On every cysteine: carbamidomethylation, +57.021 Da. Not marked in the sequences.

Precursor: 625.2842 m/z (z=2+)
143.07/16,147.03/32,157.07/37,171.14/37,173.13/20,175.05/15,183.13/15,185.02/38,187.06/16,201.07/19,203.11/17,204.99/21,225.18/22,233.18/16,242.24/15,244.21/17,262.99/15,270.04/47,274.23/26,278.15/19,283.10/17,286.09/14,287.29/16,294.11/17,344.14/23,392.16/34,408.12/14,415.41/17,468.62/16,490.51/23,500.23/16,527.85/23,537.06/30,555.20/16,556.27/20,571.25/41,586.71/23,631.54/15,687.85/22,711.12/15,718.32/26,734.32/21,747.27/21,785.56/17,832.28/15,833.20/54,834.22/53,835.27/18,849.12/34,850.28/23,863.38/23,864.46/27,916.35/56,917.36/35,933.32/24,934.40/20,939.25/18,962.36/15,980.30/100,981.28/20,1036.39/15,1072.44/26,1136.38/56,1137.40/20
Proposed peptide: LGVMDYYNM(ox)K, probability 85%; or LGVM(ox)DYYNMK, probability 10%
Molecular formula: C55H84N12O17S2; Explained intensity: 34%; Source protein: Flotillin-like protein FloA (floA, D6GTG3); Measured neutral mass: 1248.554 Da
Fragment annotation (first sequence): 147.03 (y1+); 294.11 (y2+); 408.12 (y3+); 571.25 (y4+); 734.32 (y5+); 849.12 (y6+); 980.30 (y7+); 1136.38 (y9+); 171.14 (b2+); 270.04 (b3+); 832.28 (y6-NH3+); 962.36 (y7-H2O+); 939.25 (b8-NH3+); 143.07 (a2+); 242.24 (a3+); 850.28 (y6+ isotope); 981.28 (y7+ isotope); 1137.40 (y9+ isotope)

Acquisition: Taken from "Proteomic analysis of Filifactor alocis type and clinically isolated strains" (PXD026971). organism=Filifactor alocis. Experimental condition: material: cells; medium: fastidious anaerobe agar; time: 3 days; extract: tryptic digest (PreOmics iST). The enzyme used for digestion was trypsin. Fragmentation by HCD; spectra measured on Orbitrap Fusion. MS2 resolution: low (0.5 m/z tolerance).